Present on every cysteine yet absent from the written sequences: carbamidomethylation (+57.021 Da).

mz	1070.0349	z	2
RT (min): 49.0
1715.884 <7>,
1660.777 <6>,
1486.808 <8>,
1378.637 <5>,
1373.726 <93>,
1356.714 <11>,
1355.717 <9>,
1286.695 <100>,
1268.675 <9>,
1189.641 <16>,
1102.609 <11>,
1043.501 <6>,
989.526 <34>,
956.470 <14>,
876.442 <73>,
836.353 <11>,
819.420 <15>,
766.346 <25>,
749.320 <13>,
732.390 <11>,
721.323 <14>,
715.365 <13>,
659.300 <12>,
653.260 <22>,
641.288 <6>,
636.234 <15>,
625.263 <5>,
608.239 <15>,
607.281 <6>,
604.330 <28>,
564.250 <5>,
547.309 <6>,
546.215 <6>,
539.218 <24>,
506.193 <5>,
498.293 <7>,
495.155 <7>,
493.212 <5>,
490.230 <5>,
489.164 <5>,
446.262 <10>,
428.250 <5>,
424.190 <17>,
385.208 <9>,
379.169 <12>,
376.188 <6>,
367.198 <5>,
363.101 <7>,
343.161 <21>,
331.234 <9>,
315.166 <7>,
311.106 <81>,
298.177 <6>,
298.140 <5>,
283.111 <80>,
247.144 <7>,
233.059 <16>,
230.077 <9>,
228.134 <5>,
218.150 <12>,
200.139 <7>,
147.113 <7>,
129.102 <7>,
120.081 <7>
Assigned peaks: 147.11 = y1 +K | 218.15 = y2 +A | 331.23 = y3 +I | 446.26 = y4 +D | 547.31 = y5 +T | 604.33 = y6 +G | 732.39 = y7 +Q | 819.42 = y8 +S | 876.44 = y9 +G | 989.53 = y10 +I | 1102.61 = y11 +L | 1189.64 = y12 +S | 1286.70 = y13 +P | 1373.73 = y14 +S | 1486.81 = y15 +I | 1715.88 = y17 +DN | 311.11 = b2 +M[+31.9898]F | 424.19 = b3 +L | 539.22 = b4 +D | 653.26 = b5 +N | 766.35 = b6 +I | 129.10 = y1-H2O | 200.14 = y2-H2O | 428.25 = y4-H2O | 715.37 = y7-NH3 | 1268.68 = y13-H2O | 1355.72 = y14-H2O | 636.23 = b5-NH3 | 749.32 = b6-NH3 | 836.35 = b7-NH3 | 283.11 = a2 | 625.26 = a5 | 228.13 = internal NI | 230.08 = internal DN | 298.18 = internal ISP | 315.17 = internal NIS | 343.16 = internal LDN | 376.19 = internal FLD | 385.21 = internal ISPS | 490.23 = internal FLDN | 120.08 = Imm-F | 1356.71 = y14-H2O iso1
Interpretation: M[+31.9898]FLDNISPSLIGSQGTDIAK
Est. probability: 90%
Not ruled out: none found
Formula: C92H151N23O33S
Explained intensity: 83%
Cleavages seen: 18 of 19
Precursor neutral mass: 2138.055 Da
Order not fixed by the main ion series: M1-F2

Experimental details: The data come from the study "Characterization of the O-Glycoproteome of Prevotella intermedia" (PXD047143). The biological source of the sample is Prevotella intermedia ATCC 25611 = DSM 20706. Protease for the digest: trypsin. What were the spectra measured on? Orbitrap Fusion Lumos.